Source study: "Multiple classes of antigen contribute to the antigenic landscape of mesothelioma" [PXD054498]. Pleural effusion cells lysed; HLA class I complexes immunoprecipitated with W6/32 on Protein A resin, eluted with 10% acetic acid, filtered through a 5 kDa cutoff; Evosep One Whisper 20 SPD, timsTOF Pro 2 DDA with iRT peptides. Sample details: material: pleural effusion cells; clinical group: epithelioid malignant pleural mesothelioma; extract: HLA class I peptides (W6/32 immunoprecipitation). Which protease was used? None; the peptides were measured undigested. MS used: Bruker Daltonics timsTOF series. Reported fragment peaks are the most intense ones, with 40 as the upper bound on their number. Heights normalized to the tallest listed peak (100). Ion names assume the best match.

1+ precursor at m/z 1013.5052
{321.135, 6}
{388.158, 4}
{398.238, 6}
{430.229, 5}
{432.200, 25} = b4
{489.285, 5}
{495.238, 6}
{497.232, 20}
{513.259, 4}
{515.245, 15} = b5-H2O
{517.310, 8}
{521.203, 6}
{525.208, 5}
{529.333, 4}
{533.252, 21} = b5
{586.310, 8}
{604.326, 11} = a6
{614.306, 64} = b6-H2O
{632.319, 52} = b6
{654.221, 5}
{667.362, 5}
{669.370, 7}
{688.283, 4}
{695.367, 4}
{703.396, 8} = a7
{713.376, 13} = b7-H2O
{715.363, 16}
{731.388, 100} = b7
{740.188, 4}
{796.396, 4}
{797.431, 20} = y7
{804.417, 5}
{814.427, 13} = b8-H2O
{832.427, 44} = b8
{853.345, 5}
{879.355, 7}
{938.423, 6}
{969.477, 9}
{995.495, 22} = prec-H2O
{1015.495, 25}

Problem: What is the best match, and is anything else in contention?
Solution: SESKTVVTY (0.99)

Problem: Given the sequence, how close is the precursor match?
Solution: Theoretical m/z = 1013.5150, thus error = -9.6 ppm.